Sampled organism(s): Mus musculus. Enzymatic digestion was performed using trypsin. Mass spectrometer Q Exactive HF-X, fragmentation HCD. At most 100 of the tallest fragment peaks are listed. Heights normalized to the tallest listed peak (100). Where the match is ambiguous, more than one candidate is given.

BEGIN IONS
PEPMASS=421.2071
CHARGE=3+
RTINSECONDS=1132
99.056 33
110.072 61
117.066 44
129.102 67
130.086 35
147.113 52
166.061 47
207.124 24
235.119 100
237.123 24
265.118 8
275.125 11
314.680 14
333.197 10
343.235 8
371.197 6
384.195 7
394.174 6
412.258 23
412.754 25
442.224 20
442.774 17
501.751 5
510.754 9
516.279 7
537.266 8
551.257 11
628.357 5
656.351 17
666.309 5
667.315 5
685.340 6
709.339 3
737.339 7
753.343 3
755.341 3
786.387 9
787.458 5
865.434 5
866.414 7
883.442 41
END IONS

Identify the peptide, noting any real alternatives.
GSPHPTTNHWK
Est. probability: 0.99

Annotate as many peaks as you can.
110.07 Imm-H; 117.07 a2; 129.10 y1-H2O; 130.09 y1-NH3; 147.11 y1; 442.22 y7(2+); 501.75 y8-H2O(2+); 510.75 y8(2+); 551.26 internal-PTTNH; 685.34 y5; 737.34 internal-PTTNHW; 786.39 y6; 865.43 y7-H2O; 866.41 y7-NH3; 883.44 y7

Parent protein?
Ubiquitin carboxyl-terminal hydrolase 30 (Usp30, Q3UN04), residues 209 to 219.

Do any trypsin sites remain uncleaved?
Missed sites: 0.